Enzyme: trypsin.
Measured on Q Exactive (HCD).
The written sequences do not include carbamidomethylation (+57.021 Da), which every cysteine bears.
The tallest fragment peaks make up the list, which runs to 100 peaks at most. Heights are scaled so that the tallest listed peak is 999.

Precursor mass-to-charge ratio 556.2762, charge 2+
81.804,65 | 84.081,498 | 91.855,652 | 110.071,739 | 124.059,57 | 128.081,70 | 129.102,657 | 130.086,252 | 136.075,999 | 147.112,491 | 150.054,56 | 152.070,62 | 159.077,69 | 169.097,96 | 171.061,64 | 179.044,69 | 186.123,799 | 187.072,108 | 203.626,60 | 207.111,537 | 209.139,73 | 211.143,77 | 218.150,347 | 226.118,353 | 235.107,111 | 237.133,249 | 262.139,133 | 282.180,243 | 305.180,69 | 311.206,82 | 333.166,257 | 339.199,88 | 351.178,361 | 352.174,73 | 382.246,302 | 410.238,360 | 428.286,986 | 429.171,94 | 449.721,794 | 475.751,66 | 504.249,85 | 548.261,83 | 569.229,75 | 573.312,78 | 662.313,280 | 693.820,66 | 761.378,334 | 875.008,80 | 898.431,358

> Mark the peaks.
imm. K-NH3 (84.081), imm. H (110.071), y1-H2O (129.102), y1-NH3 (130.086), y1 (147.112), a2 (186.123), y3 (305.180), b3-H2O (333.166), b3 (351.178), internal NENA (429.171), y8++ (449.721), y5 (548.261), y6 (662.313), y7 (761.378), y8 (898.431)

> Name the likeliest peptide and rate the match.
1) NVHVNENASK, probability 0.98

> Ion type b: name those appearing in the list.
b3.

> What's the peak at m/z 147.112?
The peak at m/z 147.112 comes from y1, that is, the last residue (K), charge 1+.